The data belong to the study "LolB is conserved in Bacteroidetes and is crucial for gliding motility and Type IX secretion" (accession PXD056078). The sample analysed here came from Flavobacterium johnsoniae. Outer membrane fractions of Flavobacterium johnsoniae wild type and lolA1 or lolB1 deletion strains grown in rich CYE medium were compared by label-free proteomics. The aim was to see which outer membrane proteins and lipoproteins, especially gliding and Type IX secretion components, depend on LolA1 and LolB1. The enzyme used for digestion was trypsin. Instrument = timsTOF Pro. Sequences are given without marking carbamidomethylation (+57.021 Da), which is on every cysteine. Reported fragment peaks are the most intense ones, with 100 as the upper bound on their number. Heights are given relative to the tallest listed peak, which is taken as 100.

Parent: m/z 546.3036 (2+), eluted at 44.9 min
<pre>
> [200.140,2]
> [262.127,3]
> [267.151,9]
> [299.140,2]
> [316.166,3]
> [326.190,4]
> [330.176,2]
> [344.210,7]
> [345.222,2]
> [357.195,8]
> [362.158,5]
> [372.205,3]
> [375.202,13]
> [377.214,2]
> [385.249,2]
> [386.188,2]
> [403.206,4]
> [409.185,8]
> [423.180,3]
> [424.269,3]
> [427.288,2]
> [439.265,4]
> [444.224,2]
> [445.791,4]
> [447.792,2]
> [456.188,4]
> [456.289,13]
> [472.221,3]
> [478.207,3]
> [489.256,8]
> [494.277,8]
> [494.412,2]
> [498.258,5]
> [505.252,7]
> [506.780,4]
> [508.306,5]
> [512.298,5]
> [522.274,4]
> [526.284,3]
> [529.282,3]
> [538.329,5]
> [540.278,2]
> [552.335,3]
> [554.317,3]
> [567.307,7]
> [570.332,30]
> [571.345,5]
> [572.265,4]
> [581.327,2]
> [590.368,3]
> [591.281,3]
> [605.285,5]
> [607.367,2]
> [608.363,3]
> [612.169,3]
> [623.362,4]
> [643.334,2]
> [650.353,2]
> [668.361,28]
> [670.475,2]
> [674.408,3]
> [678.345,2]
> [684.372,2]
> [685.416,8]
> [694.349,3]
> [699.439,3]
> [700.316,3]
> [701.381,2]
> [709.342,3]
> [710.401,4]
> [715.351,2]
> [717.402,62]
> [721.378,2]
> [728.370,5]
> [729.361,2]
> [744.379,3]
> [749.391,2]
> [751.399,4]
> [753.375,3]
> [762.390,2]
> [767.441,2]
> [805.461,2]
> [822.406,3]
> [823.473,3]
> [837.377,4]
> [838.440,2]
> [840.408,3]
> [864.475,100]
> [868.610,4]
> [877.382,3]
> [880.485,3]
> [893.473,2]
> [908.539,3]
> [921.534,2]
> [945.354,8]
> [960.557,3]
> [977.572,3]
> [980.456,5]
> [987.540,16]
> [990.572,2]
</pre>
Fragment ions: 200.14 -> a2, 357.20 -> b3-H2O, 375.20 -> b3, 409.19 -> FFN internal, 439.27 -> y4-NH3, 456.29 -> y4, 494.28 -> a4, 505.25 -> b4-NH3, 522.27 -> b4, 570.33 -> y5, 717.40 -> y6, 749.39 -> b6, 864.48 -> y7, 977.57 -> y8
ID: NLFFNIPAR, 99%
Modified residues: none
Molecular formula: C52H78N14O12
Monoisotopic mass: 1090.5924 Da
Error: +0.3 ppm
Bonds covered: 6 of 8
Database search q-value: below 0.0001
Source protein: DNA mismatch repair protein MutL (mutL, A5FNH2)
Residues: 150-158
Organism: Flavobacterium johnsoniae
Observed mass: 1090.593 Da